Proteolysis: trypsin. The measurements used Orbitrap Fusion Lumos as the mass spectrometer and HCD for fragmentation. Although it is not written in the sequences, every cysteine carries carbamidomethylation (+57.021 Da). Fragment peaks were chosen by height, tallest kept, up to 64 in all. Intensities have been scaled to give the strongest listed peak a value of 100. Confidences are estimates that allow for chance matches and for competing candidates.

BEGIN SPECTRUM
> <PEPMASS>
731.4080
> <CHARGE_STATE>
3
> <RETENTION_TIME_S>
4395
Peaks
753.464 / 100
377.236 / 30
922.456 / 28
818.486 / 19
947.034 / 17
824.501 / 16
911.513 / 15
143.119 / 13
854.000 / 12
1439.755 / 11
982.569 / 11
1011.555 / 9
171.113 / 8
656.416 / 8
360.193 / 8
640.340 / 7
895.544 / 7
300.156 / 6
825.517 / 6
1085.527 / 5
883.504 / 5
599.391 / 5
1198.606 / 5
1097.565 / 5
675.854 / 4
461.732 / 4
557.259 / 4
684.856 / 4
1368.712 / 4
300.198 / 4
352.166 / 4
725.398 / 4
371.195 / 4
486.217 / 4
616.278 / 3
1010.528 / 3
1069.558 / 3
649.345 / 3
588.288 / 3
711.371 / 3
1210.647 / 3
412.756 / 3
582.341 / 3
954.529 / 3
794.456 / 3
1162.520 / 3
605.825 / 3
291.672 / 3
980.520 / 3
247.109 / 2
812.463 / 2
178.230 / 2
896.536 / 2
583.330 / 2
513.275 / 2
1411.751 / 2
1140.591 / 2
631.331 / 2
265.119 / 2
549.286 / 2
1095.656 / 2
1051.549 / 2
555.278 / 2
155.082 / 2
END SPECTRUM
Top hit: GLEADAPTRVSLSAAPGPLTLR 99%
Mods: none
Molecular formula: C95H162N28O31
Precursor mass error: +2.8 ppm
Share of listed intensity explained: 76%
Measured neutral mass: 2191.202 Da
Residues whose order the peaks leave open: G1-L2, P7-V10, P18-R22
Identified fragments:
mz,ion
143.12,a2+
155.08,int. PG
171.11,b2+
300.16,b3+
300.20,y5++
371.20,b4+
377.24,y7++
412.76,y8++
486.22,b5+
549.29,b11++
557.26,b6+
583.33,y12-NH3++
599.39,y5+
605.83,b12++
640.34,b13-H2O++
649.35,b13++
656.42,y6+
675.85,b14-H2O++
684.86,b14++
711.37,b15-H2O++
725.40,parent-H2O+++
753.46,y7+
818.49,y16++
824.50,y8+
854.00,y17++
895.54,y9+
911.51,y18++
947.03,y19++
982.57,y10+
1010.53,b10+
1011.56,y20++
1095.66,y11+
1097.57,b11+
1210.65,b12+
1368.71,b14+
1411.75,a15+
1439.76,b15+